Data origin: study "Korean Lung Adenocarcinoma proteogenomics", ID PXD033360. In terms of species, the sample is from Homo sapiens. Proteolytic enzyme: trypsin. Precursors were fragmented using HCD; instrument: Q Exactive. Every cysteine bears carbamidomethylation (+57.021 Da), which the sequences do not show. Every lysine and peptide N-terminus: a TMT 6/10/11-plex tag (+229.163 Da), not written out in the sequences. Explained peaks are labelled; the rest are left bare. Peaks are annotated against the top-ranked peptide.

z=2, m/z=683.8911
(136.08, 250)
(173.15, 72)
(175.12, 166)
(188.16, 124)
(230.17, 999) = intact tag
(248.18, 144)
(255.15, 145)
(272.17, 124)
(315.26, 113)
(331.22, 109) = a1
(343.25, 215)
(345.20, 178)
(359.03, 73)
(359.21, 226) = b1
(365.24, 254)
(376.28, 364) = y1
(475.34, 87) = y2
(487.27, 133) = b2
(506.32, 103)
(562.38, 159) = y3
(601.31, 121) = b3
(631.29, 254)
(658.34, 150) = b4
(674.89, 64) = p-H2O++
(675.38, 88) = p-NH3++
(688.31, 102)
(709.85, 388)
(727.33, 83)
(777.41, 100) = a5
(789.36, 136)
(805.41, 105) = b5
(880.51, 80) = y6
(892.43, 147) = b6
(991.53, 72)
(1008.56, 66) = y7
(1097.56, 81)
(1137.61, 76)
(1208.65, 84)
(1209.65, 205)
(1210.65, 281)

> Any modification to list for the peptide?
No modifications to list.

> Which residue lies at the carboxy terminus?
K = lysine.

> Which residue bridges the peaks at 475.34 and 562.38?
The spacing of 87.04 matches serine (S), whose residue mass is 87.03.

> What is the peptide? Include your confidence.
  EQNGFSVK (very strong)

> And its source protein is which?
Disabled homolog 2 (DAB2, P98082), residues 385 to 392.

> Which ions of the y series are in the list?
y1, y2, y3, y6 and y7.

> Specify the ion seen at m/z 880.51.
The peak at m/z 880.51 belongs to y6, i.e. the last 6 residues (NGFSVK), charge 1+.

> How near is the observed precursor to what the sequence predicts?
+1.3 ppm, based on a calculated m/z of 683.8902.